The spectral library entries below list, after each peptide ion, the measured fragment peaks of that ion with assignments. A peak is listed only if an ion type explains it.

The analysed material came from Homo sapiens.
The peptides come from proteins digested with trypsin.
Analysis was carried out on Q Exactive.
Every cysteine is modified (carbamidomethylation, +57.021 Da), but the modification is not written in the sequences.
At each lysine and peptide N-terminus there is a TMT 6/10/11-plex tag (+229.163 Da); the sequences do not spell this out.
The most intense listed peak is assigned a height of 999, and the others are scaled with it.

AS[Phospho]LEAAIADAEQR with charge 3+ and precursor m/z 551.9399
158.092:258 y1-NH3
175.118:363 y1
187.071:160 internal AD
230.170:155 intact tag
273.212:212 a1
286.150:263 y2-NH3
301.207:246 b1
303.177:725 y2
370.227:546 b2-H3PO4
483.311:641 b3-H3PO4
503.256:979 y4
612.353:999 b4-H3PO4
618.284:528 y5
683.391:832 b5-H3PO4
689.321:950 y6
710.330:804 b4
754.429:415 b6-H3PO4
781.369:466 b5
802.401:187 y7
852.406:305 b6
Assignment confidence: secure

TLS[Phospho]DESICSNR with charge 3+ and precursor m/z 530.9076
112.087:66 imm(R-NH3)
133.043:154 imm(C(cam))
158.092:160 y1-NH3
175.119:381 y1
202.082:54 internal SN
220.074:47 internal CS-CO
230.170:318 intact tag
248.069:56 internal CS
272.135:96 y2-NH3
289.162:57 y2
303.222:83 a1
331.217:323 b1
359.167:58 y3-NH3
376.193:287 y3
416.307:61 a2
444.301:86 b2
513.323:64 b3-H3PO4
519.197:119 y4-NH3
536.224:999 y4
628.349:931 b4-H3PO4
649.307:218 y5
736.339:169 y6
757.391:283 b5-H3PO4
844.422:170 b6-H3PO4
Assignment confidence: secure

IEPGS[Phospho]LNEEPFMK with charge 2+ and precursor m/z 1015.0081
230.170:999 intact tag
315.259:254 a1
343.254:228 b1
376.276:314 y1
472.297:352 b2
507.315:94 y2
654.387:102 y3
751.437:328 y4
Assignment confidence: secure